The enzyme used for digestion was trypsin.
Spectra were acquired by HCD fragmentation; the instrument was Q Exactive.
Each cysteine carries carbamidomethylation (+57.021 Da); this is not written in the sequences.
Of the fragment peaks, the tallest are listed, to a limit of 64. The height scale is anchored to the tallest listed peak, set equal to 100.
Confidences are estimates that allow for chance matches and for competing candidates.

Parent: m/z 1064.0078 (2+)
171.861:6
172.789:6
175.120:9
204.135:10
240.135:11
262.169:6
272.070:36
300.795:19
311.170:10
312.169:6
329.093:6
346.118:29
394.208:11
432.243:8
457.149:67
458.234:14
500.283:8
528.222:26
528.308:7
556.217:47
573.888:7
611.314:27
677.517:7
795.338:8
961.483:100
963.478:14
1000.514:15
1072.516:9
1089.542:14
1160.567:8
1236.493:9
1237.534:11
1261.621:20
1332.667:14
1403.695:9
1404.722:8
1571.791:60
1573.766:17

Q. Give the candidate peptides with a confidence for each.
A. (pyro)-QCGQVPAAATAQPPTAHGPER
Confidence: firm, 99%

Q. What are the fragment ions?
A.
175.120,y1+ +R
458.234,y4+ +GPE
961.483,y9+
1089.542,y10+ +Q
1160.567,y11+ +A
1261.621,y12+ +T
1332.667,y13+ +A
1403.695,y14+ +A
1571.791,y16+ +PA
272.070,b2+ +(pyro)-QC
329.093,b3+ +G
457.149,b4+ +Q
556.217,b5+ +V
795.338,b8+ +PAA
1072.516,y10-NH3+
528.222,a5+
240.135,PAA internal
311.170,PAAA internal
346.118,CGQ internal
394.208,AQPP internal

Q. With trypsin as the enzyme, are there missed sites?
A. It has none.